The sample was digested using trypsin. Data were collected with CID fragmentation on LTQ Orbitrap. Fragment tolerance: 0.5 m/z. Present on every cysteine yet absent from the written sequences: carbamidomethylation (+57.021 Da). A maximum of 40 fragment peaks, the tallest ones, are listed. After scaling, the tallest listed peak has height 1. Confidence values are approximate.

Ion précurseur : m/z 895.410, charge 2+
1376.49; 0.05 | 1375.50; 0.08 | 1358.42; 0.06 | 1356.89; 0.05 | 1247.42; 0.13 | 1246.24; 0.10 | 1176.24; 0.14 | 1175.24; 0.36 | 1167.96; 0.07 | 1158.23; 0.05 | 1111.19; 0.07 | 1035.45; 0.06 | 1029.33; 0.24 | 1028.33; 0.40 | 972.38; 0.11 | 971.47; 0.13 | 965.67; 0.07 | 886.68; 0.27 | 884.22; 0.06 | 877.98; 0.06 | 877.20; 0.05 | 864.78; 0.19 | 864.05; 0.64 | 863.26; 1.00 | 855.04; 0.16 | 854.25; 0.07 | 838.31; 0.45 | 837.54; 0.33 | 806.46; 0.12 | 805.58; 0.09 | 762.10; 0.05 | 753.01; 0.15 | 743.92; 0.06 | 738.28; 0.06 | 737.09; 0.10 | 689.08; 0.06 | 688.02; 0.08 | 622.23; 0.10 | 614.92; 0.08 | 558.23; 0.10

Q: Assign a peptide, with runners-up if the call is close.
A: DGIEEAFGSFDAM[+15.9949]KEK
Certainty: confident

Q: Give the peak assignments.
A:
- 838.31: y15++
- 1028.33: y9+
- 1175.24: y10+
- 1029.33: y9+ M+1
- 753.01: y13++
- 1176.24: y10+ M+1
- 971.47: y8+
- 622.23: y5+
- 737.09: y6+
- 1246.24: y11+
- 688.02: y12++
- 1375.50: y12+
- 1035.45: b10-H2O+
- 884.22: y7+
- 738.28: y6+ M+1
- 762.10: b7+
- 1376.49: y12+ M+1
- 1158.23: y10-NH3+

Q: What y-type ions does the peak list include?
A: y5, y6, y7, y8, y9, y10, y11, y12, y13 and y15.

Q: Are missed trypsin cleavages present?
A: The enzyme failed to cut after K14, giving a count of 1.

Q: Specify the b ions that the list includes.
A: b7.